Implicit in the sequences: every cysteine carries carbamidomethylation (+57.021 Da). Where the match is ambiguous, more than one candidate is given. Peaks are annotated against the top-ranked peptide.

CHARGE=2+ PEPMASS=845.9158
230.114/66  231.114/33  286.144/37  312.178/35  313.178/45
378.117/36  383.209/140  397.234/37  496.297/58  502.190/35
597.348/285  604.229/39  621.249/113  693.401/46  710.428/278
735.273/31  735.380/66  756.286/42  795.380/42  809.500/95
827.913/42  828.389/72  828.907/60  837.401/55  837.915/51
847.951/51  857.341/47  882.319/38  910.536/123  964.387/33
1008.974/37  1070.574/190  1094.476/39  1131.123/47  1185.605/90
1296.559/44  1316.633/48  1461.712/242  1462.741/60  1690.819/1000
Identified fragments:
p+	1690.819
y5+	597.348
y6+	710.428
y12+	1461.712
y9+	1070.574
y3+	383.209
y8+	910.536
b5+	621.249
y7+	809.500
y10+	1185.605
b2+	230.114
y4+	496.297
p-NH3++	837.401
y6-NH3+	693.401
y13++	795.380
b5-NH3+	604.229
b9+	1094.476
b7+	882.319
y2+	312.178
b8-NH3+	964.387
Peptide: TQFEDCTVLTIAHR
Confidence in the match: 99%
Mods: only the fixed ones; Calculated monoisotopic mass: 1689.8145 Da; Intensity explained: 77%; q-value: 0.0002; Precursor neutral mass: 1689.817 Da

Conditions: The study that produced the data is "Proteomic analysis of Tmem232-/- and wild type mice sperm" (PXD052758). organism=Mus musculus. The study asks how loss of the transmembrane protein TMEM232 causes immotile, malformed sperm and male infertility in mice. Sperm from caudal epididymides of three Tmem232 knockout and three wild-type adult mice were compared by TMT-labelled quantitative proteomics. Experimental condition: material: sperm from caudal epididymis; time: 8 weeks old; multiplexed genotypes: Tmem232 knockout and wild type. enzyme=trypsin. The mass spectrometer used for acquisition was timsTOF Pro. Fragments with a clear isotope pattern were recalculated as singly charged ions.